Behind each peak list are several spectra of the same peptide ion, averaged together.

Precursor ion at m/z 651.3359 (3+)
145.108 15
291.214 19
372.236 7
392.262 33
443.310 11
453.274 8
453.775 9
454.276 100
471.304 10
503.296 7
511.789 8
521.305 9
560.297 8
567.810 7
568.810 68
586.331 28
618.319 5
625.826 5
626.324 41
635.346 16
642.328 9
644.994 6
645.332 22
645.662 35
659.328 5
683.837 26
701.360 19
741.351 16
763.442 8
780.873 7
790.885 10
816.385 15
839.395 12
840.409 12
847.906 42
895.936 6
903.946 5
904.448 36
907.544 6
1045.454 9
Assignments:
m/z 291.214: y1
m/z 392.262: y2
m/z 521.305: y3
m/z 635.346: y4
m/z 907.544: y5
m/z 454.276: y5++
m/z 511.789: y6++
m/z 568.810: y7++
m/z 626.324: y8++
m/z 683.837: y9++
m/z 741.351: y10++
m/z 790.885: y11++
m/z 847.906: y12++
m/z 372.236: b2
m/z 471.304: b3
m/z 586.331: b4
m/z 701.360: b5
m/z 816.385: b6
m/z 1045.454: b8
m/z 659.328: b9++
m/z 780.873: b11++
m/z 503.296: y3-H2O
m/z 618.319: y4-NH3
m/z 560.297: y7-NH3++
m/z 839.395: y12-NH3++
m/z 443.310: a3
m/z 645.332: prec-H2O+++
m/z 645.662: prec-NH3+++
m/z 145.108: whole tag
Proposed peptides: {"(+144.10)-INVDDDNDK(+144.10)NETK(+144.10)": "99%"}
Chemical formula: C72[13C]9H134N21[15N]3O31; Matched intensity: 85%; Backbone bonds with an ion: 12 of 12; Order taken from the database: none

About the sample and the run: organism=Plasmodium falciparum. Acquired with HCD fragmentation.